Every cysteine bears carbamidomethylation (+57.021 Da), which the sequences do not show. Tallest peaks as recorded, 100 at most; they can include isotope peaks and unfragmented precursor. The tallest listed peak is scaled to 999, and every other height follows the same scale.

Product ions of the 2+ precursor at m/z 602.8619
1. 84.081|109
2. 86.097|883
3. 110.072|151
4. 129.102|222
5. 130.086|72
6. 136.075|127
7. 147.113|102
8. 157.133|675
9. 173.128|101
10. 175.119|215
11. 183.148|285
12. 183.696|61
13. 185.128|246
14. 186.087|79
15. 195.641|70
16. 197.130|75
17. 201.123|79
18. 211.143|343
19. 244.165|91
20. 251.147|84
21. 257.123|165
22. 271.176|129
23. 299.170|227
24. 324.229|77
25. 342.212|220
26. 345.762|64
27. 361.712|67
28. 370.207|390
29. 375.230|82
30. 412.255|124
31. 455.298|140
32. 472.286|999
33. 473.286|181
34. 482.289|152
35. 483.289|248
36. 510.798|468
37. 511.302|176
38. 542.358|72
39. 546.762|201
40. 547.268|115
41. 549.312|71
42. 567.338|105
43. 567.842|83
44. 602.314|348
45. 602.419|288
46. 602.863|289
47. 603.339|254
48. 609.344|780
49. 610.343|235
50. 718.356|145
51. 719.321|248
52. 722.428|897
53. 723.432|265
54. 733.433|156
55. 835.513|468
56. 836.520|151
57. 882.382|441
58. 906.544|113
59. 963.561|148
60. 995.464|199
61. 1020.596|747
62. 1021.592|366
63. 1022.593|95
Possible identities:
1) ALGGAIIHPSIR, 99%
Modifications: none
Calculated mass: 1203.7088 Da
Explained intensity: 71%
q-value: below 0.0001
From protein: NAD kinase (ppnK, A0ABM5LUX6)
Residues: 166-177
Taxon: Bacillus atrophaeus
Observed mass: 1203.709 Da
Residues the ladder does not order: S10-I11
Fragment ions:
86.10 → imm(L/I)
110.07 → imm(H)
157.13 → a2
173.13 → int(SI-CO)
175.12 → y1
185.13 → b2
186.09 → int(GGA)
201.12 → int(SI)
271.18 → y2-NH3
299.17 → b4
342.21 → a5
361.71 → y6(2+)
370.21 → b5
375.23 → y3
455.30 → a6
472.29 → y4
473.29 → y4 isotope
482.29 → y9(2+)
483.29 → b6
510.80 → y10(2+)
511.30 → y10(2+) isotope
567.34 → y11(2+)
567.84 → y11(2+) isotope
602.86 → precursor(2+)
609.34 → y5
610.34 → y5 isotope
722.43 → y6
723.43 → y6 isotope
733.43 → b8
835.51 → y7
836.52 → y7 isotope
906.54 → y8
963.56 → y9
1020.60 → y10
1021.59 → y10 isotope
1022.59 → y10 2nd isotope
Probable co-eluting peptide: LPLYGEDEAAK, 2+, precursor 603.31. Ions: y1 147.11, b2 211.14, b3 324.23, y7 719.32, y8 882.38, y9 995.46

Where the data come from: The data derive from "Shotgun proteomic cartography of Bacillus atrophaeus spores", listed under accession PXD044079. Source organism: Bacillus atrophaeus ATCC 9372. Sample details: strain: ATCC 9372; material: spores; extract: SDS-PAGE single band, trypsin digest. Proteins were digested with trypsin. Data were collected on Q Exactive HF.